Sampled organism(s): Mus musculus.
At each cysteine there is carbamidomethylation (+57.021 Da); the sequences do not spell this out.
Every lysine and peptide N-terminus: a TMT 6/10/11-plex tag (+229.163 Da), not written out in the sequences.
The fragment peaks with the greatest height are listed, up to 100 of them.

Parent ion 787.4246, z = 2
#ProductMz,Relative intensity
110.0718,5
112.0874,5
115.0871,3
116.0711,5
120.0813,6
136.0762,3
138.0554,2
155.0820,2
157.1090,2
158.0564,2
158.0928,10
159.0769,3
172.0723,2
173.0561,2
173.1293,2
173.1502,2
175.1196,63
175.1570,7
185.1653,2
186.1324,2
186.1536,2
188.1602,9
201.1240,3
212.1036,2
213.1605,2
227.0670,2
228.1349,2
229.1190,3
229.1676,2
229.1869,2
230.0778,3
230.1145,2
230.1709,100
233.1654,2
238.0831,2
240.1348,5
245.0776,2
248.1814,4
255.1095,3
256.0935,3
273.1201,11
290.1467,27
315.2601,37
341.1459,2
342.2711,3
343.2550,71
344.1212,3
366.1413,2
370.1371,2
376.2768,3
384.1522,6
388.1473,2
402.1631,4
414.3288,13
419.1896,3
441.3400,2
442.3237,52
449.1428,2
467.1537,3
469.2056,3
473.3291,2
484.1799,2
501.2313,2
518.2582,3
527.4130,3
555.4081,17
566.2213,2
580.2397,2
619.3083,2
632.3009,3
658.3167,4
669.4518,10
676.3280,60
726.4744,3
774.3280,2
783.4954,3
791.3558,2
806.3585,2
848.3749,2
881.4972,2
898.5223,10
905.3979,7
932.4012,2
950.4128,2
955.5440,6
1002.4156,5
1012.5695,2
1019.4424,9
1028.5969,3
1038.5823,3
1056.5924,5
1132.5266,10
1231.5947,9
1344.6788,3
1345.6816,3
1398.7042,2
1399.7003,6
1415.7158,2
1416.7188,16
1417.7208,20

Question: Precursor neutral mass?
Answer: In daltons, 1572.835, from (m/z − 1.00728) × 2.

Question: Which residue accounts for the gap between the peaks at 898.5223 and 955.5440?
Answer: A gap of 57.0217 fits glycine (G), residue mass 57.0215.

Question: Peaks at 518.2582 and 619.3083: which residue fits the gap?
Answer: The difference is 101.0501, which corresponds to threonine (T), residue mass 101.0477.

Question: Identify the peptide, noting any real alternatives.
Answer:
* LVINGGN[Deamidated]GTVEDR (secure, 99%)

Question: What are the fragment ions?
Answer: {"175.1196": "y_1", "290.1467": "y_2", "419.1896": "y_3", "518.2582": "y_4", "619.3083": "y_5", "676.3280": "y_6", "791.3558": "y_7", "848.3749": "y_8", "905.3979": "y_9", "1019.4424": "y_10", "1132.5266": "y_11", "1231.5947": "y_12", "343.2550": "b_1", "442.3237": "b_2", "555.4081": "b_3", "669.4518": "b_4", "726.4744": "b_5", "783.4954": "b_6", "898.5223": "b_7", "955.5440": "b_8", "1056.5924": "b_9", "157.1090": "y_1-H2O", "158.0928": "y_1-NH3", "273.1201": "y_2-NH3", "402.1631": "y_3-NH3", "501.2313": "y_4-NH3", "658.3167": "y_6-H2O", "774.3280": "y_7-NH3", "1002.4156": "y_10-NH3", "881.4972": "b_7-NH3", "1038.5823": "b_9-H2O", "315.2601": "a_1", "414.3288": "a_2", "527.4130": "a_3", "1028.5969": "a_9", "159.0769": "int. GT", "172.0723": "int. NG", "173.0561": "int. GN[Deamidated]", "173.1293": "int. TV-CO", "185.1653": "int. VI-CO", "201.1240": "int. TV", "213.1605": "int. VI", "227.0670": "int. ED-H2O", "228.1349": "int. IN", "229.1190": "int. VE", "230.0778": "int. GGN[Deamidated]", "245.0776": "int. ED", "344.1212": "int. NGGN[Deamidated]", "112.0874": "immonium R-NH3", "230.1709": "tag ion"}